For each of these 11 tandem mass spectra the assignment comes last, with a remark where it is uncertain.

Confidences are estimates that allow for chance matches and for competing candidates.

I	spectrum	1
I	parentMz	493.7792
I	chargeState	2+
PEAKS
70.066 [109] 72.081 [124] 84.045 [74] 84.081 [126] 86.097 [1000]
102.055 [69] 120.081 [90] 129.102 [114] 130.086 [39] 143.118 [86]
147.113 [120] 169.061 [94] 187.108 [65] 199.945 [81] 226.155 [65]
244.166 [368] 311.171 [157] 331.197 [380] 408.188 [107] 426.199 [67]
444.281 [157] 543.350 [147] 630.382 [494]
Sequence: EGGLSVISPK [0.99]
Precursor error: -0.6 ppm | Backbone bonds with an ion: 6 of 9 | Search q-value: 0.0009
Peak annotations: 70.066 P immonium, 72.081 V immonium, 84.045 E-H2O immonium, 84.081 K-NH3 immonium, 86.097 L/I immonium, 102.055 a1+, 129.102 y1-H2O+, 130.086 y1-NH3+, 147.113 y1+, 169.061 b2-H2O+, 187.108 internal SV, 226.155 y2-H2O+, 244.166 y2+, 331.197 y3+, 426.199 b5-H2O+, 444.281 y4+, 543.350 y5+, 630.382 y6+

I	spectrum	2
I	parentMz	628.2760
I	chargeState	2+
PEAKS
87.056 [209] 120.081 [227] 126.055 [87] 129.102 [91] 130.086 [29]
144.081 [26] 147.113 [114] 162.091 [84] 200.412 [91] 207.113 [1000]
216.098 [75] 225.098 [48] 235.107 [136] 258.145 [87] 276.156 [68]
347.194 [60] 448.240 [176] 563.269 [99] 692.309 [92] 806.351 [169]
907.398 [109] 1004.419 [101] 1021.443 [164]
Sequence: SFNTNEDTAEK [0.99]
Precursor error: +0.8 ppm | Backbone bonds with an ion: 9 of 10 | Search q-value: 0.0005
Peak annotations: 87.056 N immonium, 120.081 F immonium, 129.102 y1-H2O+, 130.086 y1-NH3+, 147.113 y1+, 207.113 a2+, 216.098 internal NT, 235.107 b2+, 258.145 y2-H2O+, 276.156 y2+, 347.194 y3+, 448.240 y4+, 563.269 y5+, 692.309 y6+, 806.351 y7+, 907.398 y8+, 1004.419 y9-NH3+, 1021.443 y9+

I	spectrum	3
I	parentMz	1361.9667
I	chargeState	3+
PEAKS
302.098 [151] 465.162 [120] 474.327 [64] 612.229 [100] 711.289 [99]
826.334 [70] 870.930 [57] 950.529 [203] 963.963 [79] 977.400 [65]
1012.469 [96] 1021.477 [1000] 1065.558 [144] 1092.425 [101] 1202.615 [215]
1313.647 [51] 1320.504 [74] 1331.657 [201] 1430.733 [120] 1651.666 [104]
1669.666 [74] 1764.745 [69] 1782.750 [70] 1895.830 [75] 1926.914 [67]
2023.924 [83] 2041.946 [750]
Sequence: NIQLDIYTYNIWLSSC[Carbamidomethyl]GSQGSVEKMEQVFEQMER picked at isotope +1 [0.10]; else KKM[Oxidation]EFSLLFLVFDENESWYLDDNINTYSDHPEK picked at isotope +1 [0.10]; else NIQLDIYTYN[Deamidated]IWLSSC[Carbamidomethyl]GSQGSVEKMEQVFEQMER [0.05]
Peak annotations for the first candidate: 1012.469 y17-H2O++, 1021.477 y17++, 2023.924 b17-H2O+, 2041.946 b17+

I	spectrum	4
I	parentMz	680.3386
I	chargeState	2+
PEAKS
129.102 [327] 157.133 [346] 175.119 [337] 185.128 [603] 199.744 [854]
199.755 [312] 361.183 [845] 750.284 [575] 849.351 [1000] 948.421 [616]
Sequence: ALVQVVNC[Carbamidomethyl]N[Deamidated]GER [0.98]
Precursor error: +1.0 ppm | Backbone bonds with an ion: 6 of 11
Peak annotations: 157.133 a2+, 175.119 y1+, 185.128 b2+, 361.183 y3+, 750.284 y6+, 849.351 y7+, 948.421 y8+

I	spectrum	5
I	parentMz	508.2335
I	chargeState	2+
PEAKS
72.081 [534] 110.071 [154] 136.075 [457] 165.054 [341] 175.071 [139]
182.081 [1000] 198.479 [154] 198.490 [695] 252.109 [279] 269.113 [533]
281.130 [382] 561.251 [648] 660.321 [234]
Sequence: THHNAVSSY [0.99]
Precursor error: +0.5 ppm | Backbone bonds with an ion: 4 of 8 | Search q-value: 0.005
Peak annotations: 72.081 V immonium, 110.071 H immonium, 136.075 Y immonium, 175.071 internal SS, 182.081 y1+, 252.109 internal HN, 269.113 y2+, 281.130 b5++, 561.251 b5+, 660.321 b6+

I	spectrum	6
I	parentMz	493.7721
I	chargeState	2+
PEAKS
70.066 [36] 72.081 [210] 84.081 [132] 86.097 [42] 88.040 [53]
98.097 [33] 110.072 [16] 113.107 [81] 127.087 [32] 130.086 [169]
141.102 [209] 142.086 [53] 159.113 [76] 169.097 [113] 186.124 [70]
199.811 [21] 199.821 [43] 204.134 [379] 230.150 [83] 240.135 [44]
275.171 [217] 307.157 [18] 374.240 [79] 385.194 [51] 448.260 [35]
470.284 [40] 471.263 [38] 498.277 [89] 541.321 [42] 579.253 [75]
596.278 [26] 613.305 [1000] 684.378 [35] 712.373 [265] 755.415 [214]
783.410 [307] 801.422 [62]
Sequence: [Carbamidomethyl]-EAARQVAGK [0.35]
Peak annotations: 72.081 V immonium, 84.081 K-NH3 immonium, 130.086 y1-NH3+, 186.124 y2-H2O+, 204.134 y2+, 275.171 y3+, 307.157 b5++, 374.240 y4+, 596.278 b5-NH3+, 613.305 b5+, 684.378 a6+, 712.373 b6+, 755.415 a7+, 783.410 b7+

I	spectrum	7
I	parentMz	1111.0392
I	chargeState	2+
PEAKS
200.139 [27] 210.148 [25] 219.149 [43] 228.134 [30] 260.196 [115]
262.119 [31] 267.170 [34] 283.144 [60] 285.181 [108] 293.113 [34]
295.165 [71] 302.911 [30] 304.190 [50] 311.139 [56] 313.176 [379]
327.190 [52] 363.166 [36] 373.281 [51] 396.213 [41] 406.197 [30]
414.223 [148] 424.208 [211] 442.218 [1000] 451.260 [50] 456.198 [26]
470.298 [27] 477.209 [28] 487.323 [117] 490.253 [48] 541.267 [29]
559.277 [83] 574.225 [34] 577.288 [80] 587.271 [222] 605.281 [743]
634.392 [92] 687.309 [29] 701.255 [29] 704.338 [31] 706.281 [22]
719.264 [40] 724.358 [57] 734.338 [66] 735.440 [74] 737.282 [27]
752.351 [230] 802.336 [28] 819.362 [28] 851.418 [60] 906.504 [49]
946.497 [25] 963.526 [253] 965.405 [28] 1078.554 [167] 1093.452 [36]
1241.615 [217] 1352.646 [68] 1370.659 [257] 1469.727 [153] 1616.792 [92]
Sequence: MLLC[Carbamidomethyl]SFVEM[Oxidation]C[Carbamidomethyl]LC[Carbamidomethyl]FLILR [0.65]
Peak annotations: 487.323 internal FLIL, 587.271 b5-H2O+, 605.281 b5+, 734.338 b6-H2O+, 752.351 b6+, 851.418 b7+, 1241.615 y9+, 1352.646 y10-H2O+, 1370.659 y10+, 1469.727 y11+, 1616.792 y12+

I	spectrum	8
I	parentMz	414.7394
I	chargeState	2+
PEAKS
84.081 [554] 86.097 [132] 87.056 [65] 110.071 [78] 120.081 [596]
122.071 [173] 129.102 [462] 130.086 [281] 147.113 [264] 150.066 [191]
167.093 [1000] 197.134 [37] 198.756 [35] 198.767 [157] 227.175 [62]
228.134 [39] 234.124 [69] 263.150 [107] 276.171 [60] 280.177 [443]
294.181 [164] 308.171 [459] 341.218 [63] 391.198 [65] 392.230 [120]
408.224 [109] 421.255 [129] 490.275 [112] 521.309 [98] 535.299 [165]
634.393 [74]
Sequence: [Carbamidomethyl]-LHLGGFK [0.45]; else LH[Carbamidomethyl]LGGFK [0.10]; else ALHVNFK [0.05]
Peak annotations for the first candidate: 84.081 K-NH3 immonium, 86.097 L/I immonium, 110.071 H immonium, 120.081 F immonium, 129.102 y1-H2O+, 130.086 y1-NH3+, 147.113 y1+, 228.134 internal LGG, 276.171 y2-H2O+, 280.177 a2+, 294.181 y2+, 308.171 b2+, 391.198 y4-NH3+, 408.224 y4+, 421.255 b3+, 521.309 y5+, 535.299 b5+

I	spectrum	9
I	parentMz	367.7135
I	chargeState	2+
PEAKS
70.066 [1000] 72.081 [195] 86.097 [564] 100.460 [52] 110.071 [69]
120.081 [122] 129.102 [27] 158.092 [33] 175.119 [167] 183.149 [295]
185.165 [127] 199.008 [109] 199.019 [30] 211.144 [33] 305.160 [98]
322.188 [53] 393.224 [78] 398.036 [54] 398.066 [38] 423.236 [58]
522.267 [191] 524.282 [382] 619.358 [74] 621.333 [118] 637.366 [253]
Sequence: LPTLGPH [0.85]
Precursor error: +0.2 ppm | Backbone bonds with an ion: 3 of 6 | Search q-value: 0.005
Peak annotations: 70.066 P immonium, 86.097 L/I immonium, 110.071 H immonium, 183.149 a2+, 211.144 b2+, 423.236 y4+, 524.282 y5+, 621.333 y6+

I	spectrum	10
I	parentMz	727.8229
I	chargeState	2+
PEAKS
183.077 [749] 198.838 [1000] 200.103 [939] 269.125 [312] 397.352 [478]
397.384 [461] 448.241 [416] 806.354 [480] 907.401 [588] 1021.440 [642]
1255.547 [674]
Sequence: AQSFNTNEDTAEK [0.90]
Precursor error: -0.6 ppm | Backbone bonds with an ion: 5 of 12 | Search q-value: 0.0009
Peak annotations: 183.077 b2-NH3+, 200.103 b2+, 269.125 b3-H2O+, 448.241 y4+, 806.354 y7+, 907.401 y8+, 1021.440 y9+, 1255.547 y11+

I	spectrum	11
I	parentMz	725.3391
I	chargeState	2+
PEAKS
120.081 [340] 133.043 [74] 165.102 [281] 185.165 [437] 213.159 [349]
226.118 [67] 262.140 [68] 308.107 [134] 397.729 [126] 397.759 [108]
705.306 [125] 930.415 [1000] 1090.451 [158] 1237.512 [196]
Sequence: LVFC[Carbamidomethyl]PQQAEDDK [0.90]
Precursor error: +2.1 ppm | Backbone bonds with an ion: 5 of 11
Peak annotations: 120.081 F immonium, 133.043 C(cam) immonium, 185.165 a2+, 213.159 b2+, 226.118 internal PQ, 262.140 y2+, 308.107 internal FC[Carbamidomethyl], 705.306 y6+, 930.415 y8+, 1090.451 y9+, 1237.512 y10+

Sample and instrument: Digestion: trypsin.